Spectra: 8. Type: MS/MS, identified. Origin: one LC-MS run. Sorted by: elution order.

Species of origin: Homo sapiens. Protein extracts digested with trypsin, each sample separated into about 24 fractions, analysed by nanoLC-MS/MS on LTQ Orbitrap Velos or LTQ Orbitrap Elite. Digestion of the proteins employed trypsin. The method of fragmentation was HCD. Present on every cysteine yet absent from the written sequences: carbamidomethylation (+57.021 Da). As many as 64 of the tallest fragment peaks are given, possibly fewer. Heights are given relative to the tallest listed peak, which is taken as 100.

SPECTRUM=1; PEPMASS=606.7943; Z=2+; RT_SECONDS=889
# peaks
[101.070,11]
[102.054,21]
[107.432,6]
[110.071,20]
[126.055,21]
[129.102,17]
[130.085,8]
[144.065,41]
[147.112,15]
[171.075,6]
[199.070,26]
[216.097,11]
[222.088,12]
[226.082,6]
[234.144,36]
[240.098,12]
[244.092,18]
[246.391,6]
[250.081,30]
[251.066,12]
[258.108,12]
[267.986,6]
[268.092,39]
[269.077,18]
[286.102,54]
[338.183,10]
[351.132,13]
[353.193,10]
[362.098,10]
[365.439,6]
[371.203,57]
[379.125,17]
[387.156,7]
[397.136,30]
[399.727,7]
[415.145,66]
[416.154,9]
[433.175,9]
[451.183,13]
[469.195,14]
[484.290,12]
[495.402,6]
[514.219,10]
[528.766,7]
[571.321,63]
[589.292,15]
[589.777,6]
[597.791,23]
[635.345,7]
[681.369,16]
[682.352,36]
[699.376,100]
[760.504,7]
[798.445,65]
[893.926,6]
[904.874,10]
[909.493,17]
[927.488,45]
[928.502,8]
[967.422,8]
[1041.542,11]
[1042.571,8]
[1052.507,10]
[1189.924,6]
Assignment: [Acetyl]-ENEVQSLHSK (prob. 99%)
Explained intensity: 71%
Ions assigned: y1 = 147.112; y2 = 234.144; y3 = 371.203; y4 = 484.290; y5 = 571.321; y6 = 699.376; y7 = 798.445; y7++ = 399.727; y8 = 927.488; b2 = 286.102; b3 = 415.145; b4 = 514.219; y1-H2O = 129.102; y1-NH3 = 130.085; y3-H2O = 353.193; y6-H2O = 681.369; y6-NH3 = 682.352; b2-H2O = 268.092; b2-NH3 = 269.077; b3-H2O = 397.136; a1 = 144.065; a2 = 258.108; parent-H2O++ = 597.791; int QS = 216.097; int NE-H2O = 226.082; int NE = 244.092; int SLH = 338.183; imm. Q = 101.070; imm. E = 102.054; imm. H = 110.071

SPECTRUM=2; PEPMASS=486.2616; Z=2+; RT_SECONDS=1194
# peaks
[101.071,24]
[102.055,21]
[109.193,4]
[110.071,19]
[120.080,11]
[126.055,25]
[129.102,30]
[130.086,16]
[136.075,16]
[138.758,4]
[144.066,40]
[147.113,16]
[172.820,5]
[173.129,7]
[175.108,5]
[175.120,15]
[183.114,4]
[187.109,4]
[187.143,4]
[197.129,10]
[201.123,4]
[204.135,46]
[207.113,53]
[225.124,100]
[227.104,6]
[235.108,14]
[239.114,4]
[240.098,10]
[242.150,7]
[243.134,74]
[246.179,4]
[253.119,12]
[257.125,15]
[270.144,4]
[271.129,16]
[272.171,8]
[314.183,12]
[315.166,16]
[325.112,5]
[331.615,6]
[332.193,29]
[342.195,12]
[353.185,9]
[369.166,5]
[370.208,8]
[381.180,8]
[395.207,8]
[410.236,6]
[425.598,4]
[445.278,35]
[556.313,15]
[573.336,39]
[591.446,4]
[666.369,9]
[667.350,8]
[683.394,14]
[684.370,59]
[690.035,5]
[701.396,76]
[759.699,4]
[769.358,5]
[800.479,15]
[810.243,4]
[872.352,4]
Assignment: [Acetyl]-EVQQLQGK (prob. 99%)
Explained intensity: 57%
Ions assigned: y1 = 147.113; y2 = 204.135; y3 = 332.193; y4 = 445.278; y5 = 573.336; y6 = 701.396; b2 = 271.129; y1-H2O = 129.102; y1-NH3 = 130.086; y2-NH3 = 187.109; y3-H2O = 314.183; y3-NH3 = 315.166; y5-NH3 = 556.313; y6-NH3 = 684.370; b2-H2O = 253.119; b3-H2O = 381.180; a1 = 144.066; a2 = 243.134; int QL = 242.150; int QQ = 257.125; int QQL = 370.208; imm. Q = 101.071; imm. E = 102.055

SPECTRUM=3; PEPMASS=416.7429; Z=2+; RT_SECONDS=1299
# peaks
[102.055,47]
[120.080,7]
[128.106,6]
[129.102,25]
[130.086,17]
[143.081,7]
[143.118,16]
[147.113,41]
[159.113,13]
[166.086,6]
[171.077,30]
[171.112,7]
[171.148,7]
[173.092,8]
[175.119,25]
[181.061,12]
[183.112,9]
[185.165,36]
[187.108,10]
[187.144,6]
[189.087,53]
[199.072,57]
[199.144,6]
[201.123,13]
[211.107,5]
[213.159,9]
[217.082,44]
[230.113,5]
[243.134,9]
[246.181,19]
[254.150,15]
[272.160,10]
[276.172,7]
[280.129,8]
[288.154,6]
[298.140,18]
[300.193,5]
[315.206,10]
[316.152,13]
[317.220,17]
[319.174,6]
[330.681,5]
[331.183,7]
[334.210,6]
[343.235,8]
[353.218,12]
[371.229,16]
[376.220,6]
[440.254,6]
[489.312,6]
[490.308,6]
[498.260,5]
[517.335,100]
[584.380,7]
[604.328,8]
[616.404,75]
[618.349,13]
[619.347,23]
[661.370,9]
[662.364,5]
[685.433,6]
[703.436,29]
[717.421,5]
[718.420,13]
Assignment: [Acetyl]-SSVVTAVK (prob. 99%)
Explained intensity: 66%
Ions assigned: y1 = 147.113; y2 = 246.181; y3 = 317.220; y5 = 517.335; y6 = 616.404; y7 = 703.436; b2 = 217.082; b3 = 316.152; y1-H2O = 129.102; y1-NH3 = 130.086; y3-NH3 = 300.193; y4-NH3++ = 201.123; b2-H2O = 199.072; b3-H2O = 298.140; b5-H2O = 498.260; a1 = 102.055; a2 = 189.087; a3 = 288.154; int AV-CO = 143.118; int SV-CO = 159.113; int AV = 171.112; int VV-CO = 171.148; int TA = 173.092; int SV = 187.108; int VV = 199.144; int VTA-H2O = 254.150; int VTA = 272.160; int VVTA = 371.229

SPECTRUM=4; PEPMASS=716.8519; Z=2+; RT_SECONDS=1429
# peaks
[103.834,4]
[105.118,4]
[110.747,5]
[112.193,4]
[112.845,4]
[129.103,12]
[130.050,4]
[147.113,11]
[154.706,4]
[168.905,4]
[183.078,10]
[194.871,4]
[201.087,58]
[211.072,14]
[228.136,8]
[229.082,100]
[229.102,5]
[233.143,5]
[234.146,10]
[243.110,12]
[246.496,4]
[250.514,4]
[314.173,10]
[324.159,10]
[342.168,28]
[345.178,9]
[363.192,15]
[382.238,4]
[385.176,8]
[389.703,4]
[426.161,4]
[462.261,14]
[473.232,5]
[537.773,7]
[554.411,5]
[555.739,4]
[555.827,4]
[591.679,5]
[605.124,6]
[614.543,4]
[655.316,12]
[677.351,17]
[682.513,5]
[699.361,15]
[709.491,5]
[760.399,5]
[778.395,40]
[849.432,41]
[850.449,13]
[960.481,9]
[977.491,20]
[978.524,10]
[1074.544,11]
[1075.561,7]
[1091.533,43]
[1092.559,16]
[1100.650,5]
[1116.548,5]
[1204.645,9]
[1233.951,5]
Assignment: [Acetyl]-DALNQATSQVESK (prob. 99%)
Explained intensity: 70%
Ions assigned: y1 = 147.113; y2 = 234.146; y3 = 363.192; y4 = 462.261; y6 = 677.351; y7 = 778.395; y7++ = 389.703; y8 = 849.432; y9 = 977.491; y10 = 1091.533; y11 = 1204.645; b2 = 229.082; b3 = 342.168; b6 = 655.316; y1-H2O = 129.103; y3-H2O = 345.178; y7-H2O = 760.399; y9-NH3 = 960.481; b2-H2O = 211.072; b3-H2O = 324.159; a1 = 130.050; a2 = 201.087; a3 = 314.173; int LN = 228.136; int NQ = 243.110

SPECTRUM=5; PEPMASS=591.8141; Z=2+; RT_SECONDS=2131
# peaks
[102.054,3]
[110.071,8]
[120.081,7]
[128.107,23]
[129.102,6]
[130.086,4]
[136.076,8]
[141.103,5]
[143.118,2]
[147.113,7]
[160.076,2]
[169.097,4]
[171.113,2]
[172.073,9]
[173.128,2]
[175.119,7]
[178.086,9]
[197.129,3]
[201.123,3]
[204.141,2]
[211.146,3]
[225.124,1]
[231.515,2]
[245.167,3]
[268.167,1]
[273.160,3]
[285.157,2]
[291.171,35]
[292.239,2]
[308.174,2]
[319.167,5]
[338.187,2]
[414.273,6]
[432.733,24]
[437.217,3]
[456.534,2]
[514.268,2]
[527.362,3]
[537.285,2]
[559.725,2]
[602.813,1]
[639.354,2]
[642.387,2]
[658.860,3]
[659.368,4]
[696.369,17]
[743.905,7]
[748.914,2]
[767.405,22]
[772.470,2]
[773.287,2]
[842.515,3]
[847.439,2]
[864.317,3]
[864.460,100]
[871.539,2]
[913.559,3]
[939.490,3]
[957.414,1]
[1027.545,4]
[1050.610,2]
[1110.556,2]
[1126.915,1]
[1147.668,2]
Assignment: [Acetyl]-LYPAGSTIYR (prob. 99%)
Explained intensity: 63%
Ions assigned: y1 = 175.119; y2 = 338.187; y5 = 639.354; y6 = 696.369; y7 = 767.405; y8 = 864.460; y8++ = 432.733; y9++ = 514.268; b2 = 319.167; y8-NH3 = 847.439; a1 = 128.107; a2 = 291.171; int PA-CO = 141.103; int PA = 169.097; imm. Y = 136.076

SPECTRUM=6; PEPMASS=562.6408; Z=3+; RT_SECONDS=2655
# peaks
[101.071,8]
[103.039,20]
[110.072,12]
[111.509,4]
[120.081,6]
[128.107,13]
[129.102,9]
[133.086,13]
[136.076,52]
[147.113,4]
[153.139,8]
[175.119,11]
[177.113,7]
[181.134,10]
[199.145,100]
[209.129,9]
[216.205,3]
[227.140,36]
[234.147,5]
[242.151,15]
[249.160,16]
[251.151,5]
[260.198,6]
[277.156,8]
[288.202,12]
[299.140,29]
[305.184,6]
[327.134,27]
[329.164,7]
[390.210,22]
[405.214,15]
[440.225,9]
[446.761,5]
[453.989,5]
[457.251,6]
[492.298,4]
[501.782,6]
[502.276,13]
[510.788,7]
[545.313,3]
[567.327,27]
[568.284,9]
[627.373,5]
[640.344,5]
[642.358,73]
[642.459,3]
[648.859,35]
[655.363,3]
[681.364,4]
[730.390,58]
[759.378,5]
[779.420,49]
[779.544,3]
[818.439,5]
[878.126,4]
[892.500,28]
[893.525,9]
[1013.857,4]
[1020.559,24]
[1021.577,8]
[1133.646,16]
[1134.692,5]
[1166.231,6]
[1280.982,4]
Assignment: [Acetyl]-ALYYLQIHPQELR (prob. 99%)
Explained intensity: 77%
Ions assigned: y1 = 175.119; y2 = 288.202; y3++ = 209.129; y4 = 545.313; y5 = 642.358; y6 = 779.420; y7 = 892.500; y7++ = 446.761; y8 = 1020.559; y8++ = 510.788; y9 = 1133.646; y9++ = 567.327; y10++ = 648.859; y11++ = 730.390; b2 = 227.140; b3 = 390.210; y8-H2O++ = 501.782; y8-NH3++ = 502.276; y10-NH3++ = 640.344; a2 = 199.145; int LQ = 242.151; int LY-CO = 249.160; int IH = 251.151; int LY = 277.156; int YY-CO = 299.140; int YY = 327.134; int YLQ = 405.214; int LQIH = 492.298; imm. Q = 101.071; imm. H = 110.072; imm. Y = 136.076

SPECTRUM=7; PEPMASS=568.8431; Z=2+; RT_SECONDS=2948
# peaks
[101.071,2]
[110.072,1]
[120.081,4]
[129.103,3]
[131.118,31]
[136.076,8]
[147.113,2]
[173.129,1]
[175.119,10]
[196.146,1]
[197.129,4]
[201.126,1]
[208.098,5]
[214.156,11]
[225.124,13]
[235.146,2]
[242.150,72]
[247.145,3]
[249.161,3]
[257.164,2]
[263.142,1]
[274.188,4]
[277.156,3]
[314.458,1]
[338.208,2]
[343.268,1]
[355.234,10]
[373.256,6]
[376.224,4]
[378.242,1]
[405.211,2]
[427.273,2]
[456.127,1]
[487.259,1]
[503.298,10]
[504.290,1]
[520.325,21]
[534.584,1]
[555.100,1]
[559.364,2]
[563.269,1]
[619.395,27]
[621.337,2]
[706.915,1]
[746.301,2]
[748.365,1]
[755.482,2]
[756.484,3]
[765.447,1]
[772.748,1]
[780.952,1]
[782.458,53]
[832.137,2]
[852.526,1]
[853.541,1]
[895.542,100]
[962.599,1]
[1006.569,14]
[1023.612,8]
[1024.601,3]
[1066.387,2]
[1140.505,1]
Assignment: LQLYVFVVR (prob. 99%)
Explained intensity: 79%
Ions assigned: y1 = 175.119; y2 = 274.188; y3 = 373.256; y4 = 520.325; y5 = 619.395; y6 = 782.458; y7 = 895.542; b2 = 242.150; b3 = 355.234; y2-NH3 = 257.164; y4-NH3 = 503.298; y8-NH3 = 1006.569; b2-NH3 = 225.124; b3-NH3 = 338.208; a2 = 214.156; int VF = 247.145; int LY-CO = 249.161; int LY = 277.156; int LYV = 376.224; imm. Q = 101.071; imm. F = 120.081; imm. Y = 136.076

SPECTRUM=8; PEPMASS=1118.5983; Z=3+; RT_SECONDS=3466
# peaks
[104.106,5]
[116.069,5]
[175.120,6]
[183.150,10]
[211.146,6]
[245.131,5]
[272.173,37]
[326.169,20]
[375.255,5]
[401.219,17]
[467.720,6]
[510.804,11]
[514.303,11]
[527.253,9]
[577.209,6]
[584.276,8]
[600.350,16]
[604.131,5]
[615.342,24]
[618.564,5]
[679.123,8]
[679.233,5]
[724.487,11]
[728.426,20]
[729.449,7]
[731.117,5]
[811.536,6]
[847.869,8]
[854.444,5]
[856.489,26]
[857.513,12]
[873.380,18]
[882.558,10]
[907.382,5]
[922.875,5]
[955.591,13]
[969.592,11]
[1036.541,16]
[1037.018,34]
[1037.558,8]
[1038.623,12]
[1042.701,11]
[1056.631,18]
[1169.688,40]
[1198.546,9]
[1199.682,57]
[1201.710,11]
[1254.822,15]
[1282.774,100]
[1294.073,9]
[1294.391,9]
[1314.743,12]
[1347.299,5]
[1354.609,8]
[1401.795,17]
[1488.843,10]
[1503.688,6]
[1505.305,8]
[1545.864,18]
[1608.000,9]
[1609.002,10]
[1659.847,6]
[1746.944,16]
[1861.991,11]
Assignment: LRVELLSASSLLPLDSNGSSDPFVQLTLEPR (prob. 90%)
Explained intensity: 52%
Ions assigned: y1 = 175.120; y2 = 272.173; y3 = 401.219; y4 = 514.303; y5 = 615.342; y6 = 728.426; y7 = 856.489; y10 = 1199.682; y10++ = 600.350; y15 = 1659.847; y19++ = 1036.541; b6 = 724.487; b8 = 882.558; b9 = 969.592; b10 = 1056.631; b11 = 1169.688; b12 = 1282.774; int LP-CO = 183.150; int LP = 211.146; int PF = 245.131; int PLDSN = 527.253